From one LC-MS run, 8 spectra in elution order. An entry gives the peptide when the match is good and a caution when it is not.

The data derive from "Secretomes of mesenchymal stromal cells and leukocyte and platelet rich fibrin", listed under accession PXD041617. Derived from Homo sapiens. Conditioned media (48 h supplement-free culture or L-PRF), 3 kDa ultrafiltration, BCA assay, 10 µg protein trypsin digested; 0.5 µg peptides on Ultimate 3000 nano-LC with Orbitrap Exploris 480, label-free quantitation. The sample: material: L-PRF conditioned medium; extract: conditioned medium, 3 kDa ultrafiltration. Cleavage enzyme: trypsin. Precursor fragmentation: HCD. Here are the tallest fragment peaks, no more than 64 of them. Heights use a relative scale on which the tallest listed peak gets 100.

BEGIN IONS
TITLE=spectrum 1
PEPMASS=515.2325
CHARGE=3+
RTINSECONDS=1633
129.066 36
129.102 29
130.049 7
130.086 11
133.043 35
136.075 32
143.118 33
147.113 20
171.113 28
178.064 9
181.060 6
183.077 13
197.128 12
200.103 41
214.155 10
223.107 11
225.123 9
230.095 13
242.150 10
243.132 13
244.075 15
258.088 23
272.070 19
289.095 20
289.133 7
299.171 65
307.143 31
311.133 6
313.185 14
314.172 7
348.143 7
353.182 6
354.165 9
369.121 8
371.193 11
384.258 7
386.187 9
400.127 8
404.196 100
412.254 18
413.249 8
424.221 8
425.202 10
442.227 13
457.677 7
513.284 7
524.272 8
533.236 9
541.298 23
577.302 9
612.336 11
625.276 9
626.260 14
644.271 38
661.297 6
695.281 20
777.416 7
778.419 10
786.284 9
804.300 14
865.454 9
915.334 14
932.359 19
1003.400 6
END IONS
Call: VAQLEAQC[+57.0215]Q[-17.0265]EPC[+57.0215]K
Match confidence: 0.70
Not ruled out: none in contention
Identified fragments: 404.196 (y3); 299.171 (b3); 200.103 (int(AQ)); 644.271 (y5); 133.043 (imm. C(cam)); 143.118 (a2); 307.143 (y2); 129.102 (y1-H2O); 171.113 (b2); 258.088 (int(PC[+57.0215])); 541.298 (b5); 147.113 (y1); 289.095 (int(QC[+57.0215])); 932.359 (y7); 272.070 (int(C[+57.0215]Q[-17.0265])); 412.254 (b4); 244.075 (int(C[+57.0215]Q[-17.0265]-CO)); 626.260 (y5-H2O); 313.185 (int(AQL)); 915.334 (y7-NH3); 804.300 (y6); 442.227 (int(AQLE)); 243.132 (int(LE)); 230.095 (int(PC[+57.0215]-CO)); 612.336 (b6); 130.086 (y1-NH3); 371.193 (int(QLE)); 214.155 (int(QL-CO)); 242.150 (int(QL)); 533.236 (y4); 386.187 (y3-H2O); 225.123 (int(LE-H2O)); 786.284 (y6-H2O); 400.127 (int(QC[+57.0215]Q[-17.0265])); 524.272 (b5-NH3); 289.133 (y2-H2O); 314.172 (int(LEA)); 457.677 (y7-H2O 2+); 384.258 (a4); 1003.400 (y8); 353.182 (int(QLE-H2O))

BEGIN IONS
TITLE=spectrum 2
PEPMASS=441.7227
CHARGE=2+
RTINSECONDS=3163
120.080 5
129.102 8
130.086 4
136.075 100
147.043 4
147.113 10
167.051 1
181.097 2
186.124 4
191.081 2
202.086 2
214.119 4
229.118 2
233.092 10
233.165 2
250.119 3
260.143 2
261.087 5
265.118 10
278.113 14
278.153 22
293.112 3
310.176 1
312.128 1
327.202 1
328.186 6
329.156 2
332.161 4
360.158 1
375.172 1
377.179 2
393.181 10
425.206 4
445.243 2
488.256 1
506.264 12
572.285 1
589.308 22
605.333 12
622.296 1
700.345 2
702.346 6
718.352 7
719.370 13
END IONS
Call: YNVLDMK
Match confidence: 0.99
Not ruled out: none in contention
Identified fragments: 136.075 (imm. Y); 278.153 (y2); 278.113 (b2); 719.370 (y6); 605.333 (y5); 506.264 (y4); 393.181 (y3); 147.113 (y1); 129.102 (y1-H2O); 702.346 (y6-NH3); 328.186 (int(VLD)); 261.087 (b2-NH3); 214.119 (int(NV)); 186.124 (int(NV-CO)); 130.086 (y1-NH3); 250.119 (a2); 377.179 (b3); 260.143 (y2-H2O); 229.118 (int(LD)); 327.202 (int(NVL)); 360.158 (b3-NH3); 488.256 (y4-H2O); 375.172 (y3-H2O)

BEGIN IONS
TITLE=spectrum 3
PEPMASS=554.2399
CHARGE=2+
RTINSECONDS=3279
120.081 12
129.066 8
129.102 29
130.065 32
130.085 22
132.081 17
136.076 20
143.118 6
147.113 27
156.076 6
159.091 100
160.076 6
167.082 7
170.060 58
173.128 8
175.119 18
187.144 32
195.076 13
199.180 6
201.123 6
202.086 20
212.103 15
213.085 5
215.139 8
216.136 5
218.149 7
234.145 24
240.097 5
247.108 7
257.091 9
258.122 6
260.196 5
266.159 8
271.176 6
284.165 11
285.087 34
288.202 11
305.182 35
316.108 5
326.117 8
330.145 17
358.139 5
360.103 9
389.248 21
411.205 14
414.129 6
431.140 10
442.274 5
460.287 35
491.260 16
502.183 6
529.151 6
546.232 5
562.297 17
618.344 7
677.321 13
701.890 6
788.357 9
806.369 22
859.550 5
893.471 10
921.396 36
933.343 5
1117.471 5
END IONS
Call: WDEDAWASK
Match confidence: 0.99
Not ruled out: none in contention
Identified fragments: 159.091 (imm. W); 921.396 (y8); 305.182 (y3); 129.102 (y1-H2O); 147.113 (y1); 234.145 (y2); 130.085 (y1-NH3); 806.369 (y7); 562.297 (y5); 491.260 (y4); 677.321 (y6); 431.140 (int(DEDA)); 788.357 (y7-H2O); 360.103 (int(DED)); 216.136 (y2-H2O)

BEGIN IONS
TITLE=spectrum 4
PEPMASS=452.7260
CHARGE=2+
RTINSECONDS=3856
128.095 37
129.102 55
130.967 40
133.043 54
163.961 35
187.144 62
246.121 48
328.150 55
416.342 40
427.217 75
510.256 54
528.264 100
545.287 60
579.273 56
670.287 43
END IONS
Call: TPEVTC[+57.0215]VV
Match confidence: 0.40
Not ruled out: none in contention
Identified fragments: 528.264 (b5); 427.217 (b4); 328.150 (b3); 510.256 (b5-H2O); 133.043 (imm. C(cam)); 670.287 (b6-H2O)

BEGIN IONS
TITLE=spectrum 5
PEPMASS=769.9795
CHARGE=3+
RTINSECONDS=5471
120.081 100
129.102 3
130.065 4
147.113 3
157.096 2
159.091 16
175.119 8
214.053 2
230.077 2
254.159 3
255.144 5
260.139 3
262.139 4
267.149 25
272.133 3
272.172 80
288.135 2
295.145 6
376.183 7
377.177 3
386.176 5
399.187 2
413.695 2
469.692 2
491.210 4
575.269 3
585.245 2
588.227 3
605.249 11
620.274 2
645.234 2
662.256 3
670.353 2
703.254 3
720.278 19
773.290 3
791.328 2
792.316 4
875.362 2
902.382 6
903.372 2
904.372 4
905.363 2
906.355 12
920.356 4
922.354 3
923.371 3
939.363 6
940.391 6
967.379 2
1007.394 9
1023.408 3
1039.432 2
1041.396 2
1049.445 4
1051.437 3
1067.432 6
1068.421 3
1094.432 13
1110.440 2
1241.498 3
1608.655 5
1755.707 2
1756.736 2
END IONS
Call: FFTSHN[+0.9840]GM[+15.9949]QFSTWDNDNDK
Match confidence: 0.95
Not ruled out: none in contention
Identified fragments: 120.081 (imm. F); 267.149 (a2); 720.278 (y6); 159.091 (imm. W); 1094.432 (y9); 906.355 (y7); 605.249 (y5); 1007.394 (y8); 376.183 (y3); 939.363 (b8); 295.145 (b2); 1067.432 (b9); 491.210 (y4); 262.139 (y2); 792.316 (b7); 129.102 (y1-H2O); 703.254 (y6-NH3); 147.113 (y1); 1241.498 (y10); 588.227 (y5-NH3); 922.354 (b8-NH3); 260.139 (int(TW-CO)); 875.362 (b8-CH4SO); 288.135 (int(TW)); 620.274 (b5); 230.077 (int(DN)); 1039.432 (a9)

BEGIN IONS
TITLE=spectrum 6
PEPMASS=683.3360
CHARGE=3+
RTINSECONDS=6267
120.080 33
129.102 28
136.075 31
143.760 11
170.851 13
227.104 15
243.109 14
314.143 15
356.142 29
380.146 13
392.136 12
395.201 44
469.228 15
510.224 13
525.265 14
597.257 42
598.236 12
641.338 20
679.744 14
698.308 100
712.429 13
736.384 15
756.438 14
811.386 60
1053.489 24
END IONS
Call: TSPEELGPLANQLTSDYGR
Match confidence: 0.90
Not ruled out: none in contention
Identified fragments: 698.308 (y6); 811.386 (b8); 395.201 (y3); 597.257 (y5); 136.075 (imm. Y); 356.142 (int(PEE)); 1053.489 (y9); 469.228 (int(PEEL)); 314.143 (int(ANQ)); 243.109 (int(NQ)); 510.224 (y4)

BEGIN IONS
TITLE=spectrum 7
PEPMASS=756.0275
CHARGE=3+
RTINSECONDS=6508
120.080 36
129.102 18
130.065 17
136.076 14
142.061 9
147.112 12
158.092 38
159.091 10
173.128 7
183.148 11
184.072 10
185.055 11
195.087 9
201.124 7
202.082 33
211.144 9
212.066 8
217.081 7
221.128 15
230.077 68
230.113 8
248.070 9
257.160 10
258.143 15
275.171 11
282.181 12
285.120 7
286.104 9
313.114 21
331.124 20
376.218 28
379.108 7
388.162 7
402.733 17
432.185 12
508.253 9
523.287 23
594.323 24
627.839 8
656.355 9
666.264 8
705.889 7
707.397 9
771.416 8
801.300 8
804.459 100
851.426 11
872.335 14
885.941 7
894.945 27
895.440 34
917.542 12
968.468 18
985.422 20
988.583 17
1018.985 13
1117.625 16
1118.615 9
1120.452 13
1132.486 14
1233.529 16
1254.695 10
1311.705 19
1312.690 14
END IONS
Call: [+43.0058]-GETFSC[+57.0215]MVGHEALPLAFTQK
Match confidence: 0.85
Not ruled out: none in contention
Identified fragments: 804.459 (y7); 230.077 (b2); 120.080 (imm. F); 895.440 (y16 2+ M+1); 202.082 (a2); 376.218 (y3); 894.945 (y16 2+); 594.323 (y5); 523.287 (y4); 313.114 (b3-H2O); 331.124 (b3); 1311.705 (y12); 129.102 (y1-H2O); 968.468 (y17 2+); 402.733 (y7 2+); 988.583 (y9); 1117.625 (y10); 258.143 (y2-NH3); 282.181 (int(ALP)); 147.112 (y1); 917.542 (y8); 275.171 (y2); 183.148 (int(LP-CO)); 851.426 (y15 2+); 257.160 (y2-H2O); 248.070 (int(SC[+57.0215])); 656.355 (y12 2+); 195.087 (int(GH)); 211.144 (int(LP)); 230.113 (int(TQ)); 666.264 (b12-H2O 2+); 212.066 (b2-H2O); 627.839 (y11 2+); 771.416 (y14 2+); 885.941 (y16-H2O 2+); 705.889 (y13 2+); 379.108 (int(SC[+57.0215]M))

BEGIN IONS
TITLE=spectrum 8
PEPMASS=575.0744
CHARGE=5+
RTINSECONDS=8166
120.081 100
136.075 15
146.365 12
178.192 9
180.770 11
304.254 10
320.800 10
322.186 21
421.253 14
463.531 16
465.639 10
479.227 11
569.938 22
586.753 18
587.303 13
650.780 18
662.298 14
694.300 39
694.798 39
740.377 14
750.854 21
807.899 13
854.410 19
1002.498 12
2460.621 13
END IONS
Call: ALHVGFDNFEQLLSGAHWM[+15.9949]DQHFR
Match confidence: 0.70
Not ruled out: ALHVGFDNFEQLLSGAHW[+15.9949]MDQHFR 0.15; ALHVGFDNFEQLLSGAH[+15.9949]WMDQHFR 0.05
Identified fragments, taking the likeliest candidate: 120.081 (imm. F); 694.798 (y11 2+ M+1); 694.300 (y11 2+); 322.186 (b3); 854.410 (b8); 586.753 (y8 2+); 650.780 (y10 2+); 421.253 (b4); 740.377 (b7); 662.298 (y11-CH4SO 2+); 587.303 (y4)